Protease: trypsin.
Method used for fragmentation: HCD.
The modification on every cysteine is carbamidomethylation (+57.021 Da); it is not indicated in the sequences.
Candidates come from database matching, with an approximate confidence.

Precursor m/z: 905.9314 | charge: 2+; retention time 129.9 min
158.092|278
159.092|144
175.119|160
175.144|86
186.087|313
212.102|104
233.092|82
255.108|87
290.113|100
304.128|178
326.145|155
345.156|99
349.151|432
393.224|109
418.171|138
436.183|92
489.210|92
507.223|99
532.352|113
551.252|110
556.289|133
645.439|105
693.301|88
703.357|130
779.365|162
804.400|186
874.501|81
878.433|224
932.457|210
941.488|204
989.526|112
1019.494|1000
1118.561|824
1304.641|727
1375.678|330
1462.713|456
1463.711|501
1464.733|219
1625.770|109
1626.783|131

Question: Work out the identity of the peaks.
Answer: {"175.12": "y1 +R", "393.22": "y3 +FA", "556.29": "y4 +Y", "703.36": "y5 +F", "804.40": "y6 +T", "932.46": "y7 +Q", "1019.49": "y8 +S", "1118.56": "y9 +V", "1304.64": "y10 +W", "1375.68": "y11 +A", "1462.71": "y12 +S", "1625.77": "y13 +Y", "186.09": "b2 +NA", "349.15": "b3 +Y", "436.18": "b4 +S", "507.22": "b5 +A", "693.30": "b6 +W", "418.17": "b4-H2O", "489.21": "b5-H2O", "158.09": "a2", "345.16": "SAW internal", "159.09": "imm(W)", "1463.71": "y12 isotope", "1626.78": "y13 isotope"}

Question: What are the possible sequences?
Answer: NAYSAWVSQTFYFAR, very high, 99%

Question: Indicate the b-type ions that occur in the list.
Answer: b2, b3, b4, b5 and b6.

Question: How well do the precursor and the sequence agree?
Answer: theoretical_mz=905.9310; error=+0.4 ppm.